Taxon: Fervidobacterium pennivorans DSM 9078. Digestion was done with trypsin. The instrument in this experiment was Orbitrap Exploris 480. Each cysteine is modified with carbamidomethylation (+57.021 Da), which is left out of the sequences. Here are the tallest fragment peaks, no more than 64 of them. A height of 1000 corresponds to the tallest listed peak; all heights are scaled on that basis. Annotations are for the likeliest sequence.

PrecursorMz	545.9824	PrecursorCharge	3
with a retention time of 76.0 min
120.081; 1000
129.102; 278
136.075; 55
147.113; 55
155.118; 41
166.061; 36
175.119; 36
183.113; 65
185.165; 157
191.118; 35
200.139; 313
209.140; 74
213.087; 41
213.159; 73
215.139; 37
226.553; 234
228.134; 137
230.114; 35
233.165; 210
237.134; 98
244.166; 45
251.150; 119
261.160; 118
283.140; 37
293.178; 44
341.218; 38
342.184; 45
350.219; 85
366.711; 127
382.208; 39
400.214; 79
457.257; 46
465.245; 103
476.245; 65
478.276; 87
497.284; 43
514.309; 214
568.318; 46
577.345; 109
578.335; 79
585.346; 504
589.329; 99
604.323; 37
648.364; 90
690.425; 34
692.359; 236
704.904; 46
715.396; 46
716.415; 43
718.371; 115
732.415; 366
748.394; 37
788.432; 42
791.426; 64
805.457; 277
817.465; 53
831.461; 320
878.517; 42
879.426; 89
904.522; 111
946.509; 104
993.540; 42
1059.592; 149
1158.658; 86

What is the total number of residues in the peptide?
Peptide length = 14 residues.

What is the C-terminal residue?
Lysine (K).

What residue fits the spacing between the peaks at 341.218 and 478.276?
Delta = 137.058; match: histidine (H) (residue mass 137.059).

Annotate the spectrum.
* 147.113 = y1+
* 244.166 = y2+
* 514.309 = y4+
* 585.346 = y5+
* 293.178 = y5++
* 732.415 = y6+
* 366.711 = y6++
* 946.509 = y8+
* 1059.592 = y9+
* 1158.658 = y10+
* 648.364 = y11++
* 704.904 = y12++
* 228.134 = b2+
* 341.218 = b3+
* 478.276 = b4+
* 577.345 = b5+
* 690.425 = b6+
* 805.457 = b7+
* 904.522 = b8+
* 129.102 = y1-H2O+
* 497.284 = y4-NH3+
* 568.318 = y5-NH3+
* 465.245 = y8-NH3++
* 788.432 = b7-NH3+
* 200.139 = a2+
* 185.165 = int VL-CO
* 209.140 = int HV-CO
* 213.159 = int VL
* 237.134 = int HV
* 251.150 = int LH
* 350.219 = int LHV
* 120.081 = immonium F

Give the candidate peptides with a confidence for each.
NLLHVLDVFANRPK
Certainty: 99%

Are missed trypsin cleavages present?
Zero.

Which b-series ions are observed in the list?
b2, b3, b4, b5, b6, b7 and b8.